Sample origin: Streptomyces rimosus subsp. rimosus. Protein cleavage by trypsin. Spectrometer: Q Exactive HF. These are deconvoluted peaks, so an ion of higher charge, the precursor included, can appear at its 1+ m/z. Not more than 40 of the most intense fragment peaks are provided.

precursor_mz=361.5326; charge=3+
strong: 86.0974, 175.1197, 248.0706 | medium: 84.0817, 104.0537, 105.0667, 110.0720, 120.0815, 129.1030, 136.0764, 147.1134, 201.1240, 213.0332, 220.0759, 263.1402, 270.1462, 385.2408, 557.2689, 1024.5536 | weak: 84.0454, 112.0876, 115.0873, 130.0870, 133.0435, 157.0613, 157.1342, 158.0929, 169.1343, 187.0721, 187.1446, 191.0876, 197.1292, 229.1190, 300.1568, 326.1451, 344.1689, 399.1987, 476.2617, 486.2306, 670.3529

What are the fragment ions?
147.1134 -> y1, 399.1987 -> y3, 486.2306 -> y4, 557.2689 -> y5, 670.3529 -> y6, 300.1568 -> b3, 129.1030 -> y1-H2O, 130.0870 -> y1-NH3, 157.1342 -> a2, 187.0721 -> int AD, 201.1240 -> int DL-CO, 229.1190 -> int DL, 84.0817 -> imm(K-NH3), 86.0974 -> imm(L/I), 110.0720 -> imm(H)

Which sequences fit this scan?
IADLLASHDK, probability 99%

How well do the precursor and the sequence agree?
The deviation from the calculated m/z of 361.5329 is -0.7 ppm.

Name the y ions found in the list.
y1, y3, y4, y5 and y6.

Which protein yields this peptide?
Cystathionine gamma-synthase (metB1, A0ABY3YZB0), residues 270 to 279.